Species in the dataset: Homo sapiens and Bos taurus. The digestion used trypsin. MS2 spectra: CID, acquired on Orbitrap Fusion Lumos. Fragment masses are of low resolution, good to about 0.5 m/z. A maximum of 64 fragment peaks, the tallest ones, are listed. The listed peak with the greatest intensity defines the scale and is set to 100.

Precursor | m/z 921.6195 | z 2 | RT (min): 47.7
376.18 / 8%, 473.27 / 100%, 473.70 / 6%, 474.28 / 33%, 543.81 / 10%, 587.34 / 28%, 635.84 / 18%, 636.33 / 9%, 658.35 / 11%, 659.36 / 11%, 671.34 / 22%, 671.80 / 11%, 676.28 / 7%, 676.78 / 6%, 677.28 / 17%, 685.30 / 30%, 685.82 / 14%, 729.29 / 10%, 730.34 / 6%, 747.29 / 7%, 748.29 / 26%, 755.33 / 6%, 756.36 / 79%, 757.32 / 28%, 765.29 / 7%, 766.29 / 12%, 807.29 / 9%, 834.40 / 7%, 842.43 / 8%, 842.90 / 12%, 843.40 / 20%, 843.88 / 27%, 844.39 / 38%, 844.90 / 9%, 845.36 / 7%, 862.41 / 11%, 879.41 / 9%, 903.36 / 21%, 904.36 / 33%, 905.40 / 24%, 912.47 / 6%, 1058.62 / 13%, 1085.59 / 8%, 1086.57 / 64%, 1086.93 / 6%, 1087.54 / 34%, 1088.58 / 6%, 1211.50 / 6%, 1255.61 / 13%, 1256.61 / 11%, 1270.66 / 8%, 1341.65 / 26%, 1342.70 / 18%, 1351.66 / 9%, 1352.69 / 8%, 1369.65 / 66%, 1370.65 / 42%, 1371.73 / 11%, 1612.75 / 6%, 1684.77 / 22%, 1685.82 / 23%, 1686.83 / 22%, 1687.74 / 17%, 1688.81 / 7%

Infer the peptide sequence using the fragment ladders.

With a charge of 2+, the precursor at m/z 921.6195 amounts to 1841.224 Da as a neutral molecule.

Starting from water plus a proton (19.018), the y series reads from the C-terminus:
y1 376.18: +357.16 = K(+229.16)
y2 473.27: +97.09 = P
y? 659.36: +186.09 = a gap that fits W, or A + D, or E + G, or S + V (order open)
y? 756.36: +97.00 = P
y? 1255.61: +499.25 = a stretch that the mass alone does not identify
End of the y ladder to MH+: 586.62 = K(+229.16) with the terminal +229.16

b ions read from the N-terminal end; the starting point is a proton (1.007):
b1 587.34: +586.33 = K(+229.16) with the terminal +229.16
b2 658.35: +71.01 = A
b3 729.29: +70.94 = A
b4 1086.57: +357.28 = K(+229.16)
b6 1270.66: +184.09 = a gap that fits A + L/I, or P + S (order open)
b7 1369.65: +98.99 = V
Mass difference, last b ion to MH+ minus H2O: 454.57 = a gap that fits K(+229.16) + P (order open)

Across the two ladders, b 1270.66 to the complement of y 659.36: 86.78 = S

The peptide matched here is [TMT6plex]-K[TMT6plex]AAK[TMT6plex]PSVPK[TMT6plex]; its mass is calculated as 1841.227 Da.

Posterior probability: 99%
Peak identities:
ion	m/z
y1	376.18
y2	473.27
b4++	543.81
b1	587.34
b6++	635.84
b2	658.35
y4	659.36
b7++	685.30
b3	729.29
b3 isotope	730.34
y5	756.36
y5 isotope	757.32
parent-H2O++	912.47
b4	1086.57
y8	1255.61
y8 isotope	1256.61
b6	1270.66
b7	1369.65
b7 isotope	1370.65